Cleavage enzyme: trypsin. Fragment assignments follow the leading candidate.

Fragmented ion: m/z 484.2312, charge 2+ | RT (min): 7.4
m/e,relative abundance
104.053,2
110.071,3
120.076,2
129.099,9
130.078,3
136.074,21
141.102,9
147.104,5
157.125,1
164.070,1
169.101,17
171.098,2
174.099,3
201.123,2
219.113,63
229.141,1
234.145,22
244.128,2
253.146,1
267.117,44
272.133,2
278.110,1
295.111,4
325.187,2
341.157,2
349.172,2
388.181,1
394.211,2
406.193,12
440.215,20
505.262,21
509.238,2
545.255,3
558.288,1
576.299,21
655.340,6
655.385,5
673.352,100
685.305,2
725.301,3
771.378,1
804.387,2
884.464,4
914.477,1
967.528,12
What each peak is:
- 234.15: y2 +SK
- 349.17: y3 +D
- 406.19: y4 +G
- 505.26: y5 +V
- 576.30: y6 +A
- 673.35: y7 +P
- 804.39: y8 +M
- 295.11: b2 +YM
- 388.18: y4-H2O
- 244.13: y5-H2O++
- 558.29: y6-H2O
- 655.34: y7-H2O
- 267.12: a2
- 325.19: int. PAVG
- 440.22: int. PAVGD
- 104.05: Imm-M
- 136.07: Imm-Y
Best candidate: YMPAVGDSK, 99%
Molecular formula: C42H66N10O14S; Calculated monoisotopic mass: 966.4481 Da; Mass error: -0.2 ppm; Explained intensity: 64%; Residues whose order the peaks leave open: S8-K9